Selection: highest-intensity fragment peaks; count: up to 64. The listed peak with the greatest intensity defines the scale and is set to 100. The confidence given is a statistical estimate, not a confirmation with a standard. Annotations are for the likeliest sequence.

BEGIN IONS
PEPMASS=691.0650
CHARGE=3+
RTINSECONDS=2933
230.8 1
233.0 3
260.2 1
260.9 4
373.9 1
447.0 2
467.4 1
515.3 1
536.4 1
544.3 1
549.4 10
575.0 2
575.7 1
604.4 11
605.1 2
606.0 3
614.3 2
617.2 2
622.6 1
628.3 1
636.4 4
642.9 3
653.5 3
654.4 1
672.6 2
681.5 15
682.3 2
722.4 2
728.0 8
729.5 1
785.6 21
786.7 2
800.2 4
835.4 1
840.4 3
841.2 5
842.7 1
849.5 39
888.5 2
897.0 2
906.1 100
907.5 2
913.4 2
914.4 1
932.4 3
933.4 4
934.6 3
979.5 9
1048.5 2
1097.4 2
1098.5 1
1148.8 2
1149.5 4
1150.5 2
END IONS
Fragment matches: 604.4: y18(3+); 636.4: b12(2+); 642.9: y13(2+); 653.5: y19(3+); 722.4: b14(2+); 728.0: y15(2+); 785.6: y16(2+); 849.5: y17(2+); 906.1: y18(2+); 979.5: y19(2+)
Ranked matches: {"LFIQDGLGGEKLGDIIALAK": "99%"}
Modifications: none
Elemental formula: C95H159N23O28
Calculated monoisotopic mass: 2070.1725 Da
Bond coverage: 8 of 19
Protein's organism: Trichococcus patagoniensis
Precursor neutral mass: 2070.173 Da

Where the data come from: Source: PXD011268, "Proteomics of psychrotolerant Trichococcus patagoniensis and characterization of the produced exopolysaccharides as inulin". This one is from Trichococcus patagoniensis. Conditions of this sample: strain: DSM 18806T; material: cells; treatment: growth at 30 °C; extract: French press lysate, in-gel tryptic digest; fraction: gel slice c. Protein digestion was performed with trypsin. Mass spectrometer LTQ Orbitrap, fragmentation CID. Expect fragment mass errors of up to 0.5 m/z.